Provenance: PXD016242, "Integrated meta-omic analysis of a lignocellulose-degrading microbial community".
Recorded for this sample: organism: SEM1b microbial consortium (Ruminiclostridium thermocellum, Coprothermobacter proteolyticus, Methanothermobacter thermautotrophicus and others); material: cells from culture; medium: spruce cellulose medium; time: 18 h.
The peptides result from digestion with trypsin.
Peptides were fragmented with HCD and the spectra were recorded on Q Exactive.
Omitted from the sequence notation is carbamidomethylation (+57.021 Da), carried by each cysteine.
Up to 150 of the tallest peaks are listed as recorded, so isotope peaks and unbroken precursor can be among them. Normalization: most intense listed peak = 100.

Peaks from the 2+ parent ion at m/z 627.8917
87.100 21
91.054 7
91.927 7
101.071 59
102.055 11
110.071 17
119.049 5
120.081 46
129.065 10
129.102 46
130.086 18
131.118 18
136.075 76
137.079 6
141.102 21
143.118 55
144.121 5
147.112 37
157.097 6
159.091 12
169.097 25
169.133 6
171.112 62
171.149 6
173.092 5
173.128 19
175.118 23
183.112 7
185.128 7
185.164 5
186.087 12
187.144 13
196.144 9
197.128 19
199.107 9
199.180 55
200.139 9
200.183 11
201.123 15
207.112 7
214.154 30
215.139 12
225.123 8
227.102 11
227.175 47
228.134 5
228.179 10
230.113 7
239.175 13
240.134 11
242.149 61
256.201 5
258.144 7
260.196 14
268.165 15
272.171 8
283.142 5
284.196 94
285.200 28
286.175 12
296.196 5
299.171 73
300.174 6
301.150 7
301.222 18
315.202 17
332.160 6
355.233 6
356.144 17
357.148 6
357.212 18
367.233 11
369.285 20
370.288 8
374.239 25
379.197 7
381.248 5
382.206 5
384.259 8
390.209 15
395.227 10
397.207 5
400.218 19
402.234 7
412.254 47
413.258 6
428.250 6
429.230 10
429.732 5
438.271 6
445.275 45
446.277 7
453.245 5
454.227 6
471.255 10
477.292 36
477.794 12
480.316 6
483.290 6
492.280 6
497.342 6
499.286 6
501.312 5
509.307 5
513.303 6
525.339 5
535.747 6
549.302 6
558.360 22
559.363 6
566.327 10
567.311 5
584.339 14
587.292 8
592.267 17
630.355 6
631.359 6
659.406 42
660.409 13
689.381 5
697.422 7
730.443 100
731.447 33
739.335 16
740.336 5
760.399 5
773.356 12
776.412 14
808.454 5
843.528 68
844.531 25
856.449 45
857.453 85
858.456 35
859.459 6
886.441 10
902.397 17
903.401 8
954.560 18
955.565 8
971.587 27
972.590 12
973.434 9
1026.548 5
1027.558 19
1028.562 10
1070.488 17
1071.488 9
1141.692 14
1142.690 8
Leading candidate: IGIQIATIANIK (high)
Elemental formula: C57H103N15O16; Explained intensity: 46%; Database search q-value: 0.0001; From protein: K(+)-insensitive pyrophosphate-energized proton pump (hppA, A3DFC7); Protein positions: 110-121; Neutral mass: 1253.769 Da
Fragment assignments:
| m/z | ion |
|---|---|
| 730.44 | y(7) |
| 284.20 | b(3) |
| 299.17 | GIQ internal |
| 843.53 | y(8) |
| 171.11 | b(2) |
| 101.07 | imm. Q |
| 143.12 | a(2) |
| 412.25 | b(4) |
| 129.10 | y(1)-H2O |
| 445.28 | y(4) |
| 659.41 | y(6) |
| 147.11 | y(1) |
| 477.29 | y(9)-H2O^2+ |
| 731.45 | y(7) isotope |
| 285.20 | b(3) isotope |
| 971.59 | y(9) |
| 844.53 | y(8) isotope |
| 374.24 | y(3) |
| 558.36 | y(5) |
| 400.22 | TIAN internal |
| 954.56 | y(9)-NH3 |
| 357.21 | y(3)-NH3 |
| 130.09 | y(1)-NH3 |
| 268.17 | IAT-H2O internal |
| 260.20 | y(2) |
| 1141.69 | y(11) |
| 660.41 | y(6) isotope |
| 477.79 | y(9)-H2O^2+ isotope |
| 286.18 | IAT internal |
| 972.59 | y(9) isotope |
| 395.23 | b(4)-NH3 |
| 955.57 | y(9)-NH3 isotope |
| 384.26 | a(4) |
| 1142.69 | y(11) isotope |
| 697.42 | b(7) |
| 446.28 | y(4) isotope |
| 428.25 | y(4)-NH3 |
| 300.17 | GIQ internal isotope |
| 355.23 | IQI internal |
| 559.36 | y(5) isotope |
| 497.34 | a(5) |
| 413.26 | b(4) isotope |
| 256.20 | a(3) |
| 525.34 | b(5) |
| 144.12 | a(2) isotope |